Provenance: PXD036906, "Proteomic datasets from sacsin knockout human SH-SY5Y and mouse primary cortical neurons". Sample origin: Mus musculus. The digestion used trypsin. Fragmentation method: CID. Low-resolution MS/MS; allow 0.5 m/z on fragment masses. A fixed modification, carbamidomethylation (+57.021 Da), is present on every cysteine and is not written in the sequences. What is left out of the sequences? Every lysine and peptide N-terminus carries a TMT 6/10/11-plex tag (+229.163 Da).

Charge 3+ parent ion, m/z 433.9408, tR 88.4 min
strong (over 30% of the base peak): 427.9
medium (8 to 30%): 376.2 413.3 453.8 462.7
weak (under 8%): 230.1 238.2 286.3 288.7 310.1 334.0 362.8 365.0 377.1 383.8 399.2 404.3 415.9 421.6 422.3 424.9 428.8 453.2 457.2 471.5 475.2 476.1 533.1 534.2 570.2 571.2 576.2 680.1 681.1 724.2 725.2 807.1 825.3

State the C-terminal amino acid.
Lysine, i.e. K.

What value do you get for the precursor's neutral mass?
1298.801 Da, which is the difference m/z − 1.00728 multiplied by 3.

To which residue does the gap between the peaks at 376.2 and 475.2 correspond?
The gap equals 99.0 and corresponds to valine (V), which has a residue mass of 99.1.

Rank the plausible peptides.
FIYATVK (highly likely, 95%)

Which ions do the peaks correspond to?
y2++ (238.2), y3++ (288.7), b4++ (362.8), y1 (376.2), b5++ (413.3), p-H2O+++ (427.9), y6-H2O++ (453.2), b6-H2O++ or y6-NH3++ (453.8), b6++ or y6++ (462.7), y2 (475.2), y2 isotope (476.1), b4 (724.2), b4 isotope (725.2), b5 (825.3)

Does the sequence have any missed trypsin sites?
None were missed.

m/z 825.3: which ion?
m/z 825.3 represents b5, namely the first 5 residues (FIYAT), charge 1+.

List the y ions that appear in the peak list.
y1, y2 and y3.